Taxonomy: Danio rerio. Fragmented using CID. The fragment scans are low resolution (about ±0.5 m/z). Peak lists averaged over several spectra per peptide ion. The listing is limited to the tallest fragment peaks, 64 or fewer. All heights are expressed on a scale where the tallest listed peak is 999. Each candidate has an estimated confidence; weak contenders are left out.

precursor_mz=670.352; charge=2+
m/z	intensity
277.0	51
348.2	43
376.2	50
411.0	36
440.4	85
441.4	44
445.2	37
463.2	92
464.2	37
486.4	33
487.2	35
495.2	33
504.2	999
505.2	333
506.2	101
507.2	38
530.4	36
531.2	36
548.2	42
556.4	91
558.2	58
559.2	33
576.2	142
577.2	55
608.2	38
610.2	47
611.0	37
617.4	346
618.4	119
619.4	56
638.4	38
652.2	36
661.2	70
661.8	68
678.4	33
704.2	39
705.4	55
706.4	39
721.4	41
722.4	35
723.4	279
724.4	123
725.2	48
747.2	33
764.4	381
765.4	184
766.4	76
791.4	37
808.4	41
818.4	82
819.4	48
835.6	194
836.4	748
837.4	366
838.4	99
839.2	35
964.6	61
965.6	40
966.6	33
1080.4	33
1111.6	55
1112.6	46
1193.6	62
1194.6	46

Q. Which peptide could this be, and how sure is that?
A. IDFEAFLPM(ox)LK (confidence 0.99)

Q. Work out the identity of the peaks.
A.
  504.2 y4
  836.4 b7
  764.4 y6
  837.4 b7 iso1
  617.4 y5
  723.4 b6
  835.6 y7
  765.4 y6 iso1
  576.2 b5
  724.4 b6 iso1
  618.4 y5 iso1
  556.4 y9++
  818.4 b7-H2O or y7-NH3
  1193.6 b10
  964.6 y8
  558.2 b5-H2O
  1111.6 y9
  577.2 b5 iso1
  705.4 b6-H2O
  376.2 b3
  1194.6 b10 iso1
  1112.6 y9 iso1
  348.2 a3
  808.4 a7
  965.6 y8 iso1

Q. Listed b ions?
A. b3, b5, b6, b7 and b10.

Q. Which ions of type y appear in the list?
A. y4, y5, y6, y7, y8 and y9.

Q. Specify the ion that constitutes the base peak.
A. You are looking at y4 at m/z 504.2, which corresponds to the last 4 residues (PMLK), charge 1+.

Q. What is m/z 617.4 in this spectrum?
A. The signal at m/z 617.4 corresponds to y5, namely the last 5 residues (LPMLK), charge 1+.